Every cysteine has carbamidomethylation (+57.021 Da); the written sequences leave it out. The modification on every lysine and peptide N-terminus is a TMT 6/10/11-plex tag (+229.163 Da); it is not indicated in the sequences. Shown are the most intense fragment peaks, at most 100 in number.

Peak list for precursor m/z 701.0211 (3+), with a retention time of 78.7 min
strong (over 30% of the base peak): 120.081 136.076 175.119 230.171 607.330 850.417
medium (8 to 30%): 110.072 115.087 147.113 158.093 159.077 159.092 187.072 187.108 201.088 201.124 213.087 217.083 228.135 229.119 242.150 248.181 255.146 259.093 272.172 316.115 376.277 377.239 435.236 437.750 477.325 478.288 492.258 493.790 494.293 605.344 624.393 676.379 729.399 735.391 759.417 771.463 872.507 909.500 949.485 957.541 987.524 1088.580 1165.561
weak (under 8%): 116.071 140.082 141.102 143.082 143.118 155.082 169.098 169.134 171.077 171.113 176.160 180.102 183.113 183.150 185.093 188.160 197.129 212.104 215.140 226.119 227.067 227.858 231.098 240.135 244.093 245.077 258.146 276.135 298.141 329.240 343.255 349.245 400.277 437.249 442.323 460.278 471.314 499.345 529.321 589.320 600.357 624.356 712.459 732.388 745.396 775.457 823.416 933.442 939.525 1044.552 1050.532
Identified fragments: y1 (175.119); y2 (272.172); y3 (435.236); y4 (492.258); y5 (605.344); y6 (676.379); y7 (823.416); b1 (377.239); b2 (478.288); b3 (607.330); b4 (735.391); b5 (850.417); b6 (949.485); b7 (1050.532); b8 (1165.561); y1-NH3 (158.093); y2-NH3 (255.146); y7-CH4SO (759.417); y8-CH4SO (872.507); y9-CH4SO (987.524); y10-CH4SO (1088.580); b2-H2O (460.278); b3-H2O (589.320); a1 (349.245); internal-LG-CO (143.118); internal-LG (171.113); internal-VT-H2O (183.113); internal-VT (201.124); internal-TE-H2O (213.087); internal-TD (217.083); internal-DL (229.119); internal-TE (231.098); internal-ALG (242.150); internal-QD (244.093); Imm-F (120.081); Imm-Y (136.076); cleaved tag (230.171)
Proposed peptide: FTEQDVTDLM[Oxidation]ALGYPR, 0.99
Formula: C90[13C]4H146N21[15N]O30S | Mass error: +0.7 ppm | Share of listed intensity explained: 56% | Cleavages seen: 15 of 15 | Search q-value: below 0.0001 | Source protein: AT13091p (rngo, Q9VXF9) | Species: Drosophila melanogaster | Measured neutral mass: 2100.041 Da | Residues the ladder does not order: none

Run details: In terms of species, the sample is from Drosophila melanogaster. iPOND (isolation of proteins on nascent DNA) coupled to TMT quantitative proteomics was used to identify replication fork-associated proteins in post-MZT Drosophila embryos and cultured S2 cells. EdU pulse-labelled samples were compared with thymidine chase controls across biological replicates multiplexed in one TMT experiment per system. Recorded for this sample: extract: iPOND streptavidin pull-down of EdU-labelled nascent chromatin; multiplexed conditions: EdU pulse and thymidine chase replicates. The proteins underwent trypsin digestion. Fragmentation: HCD.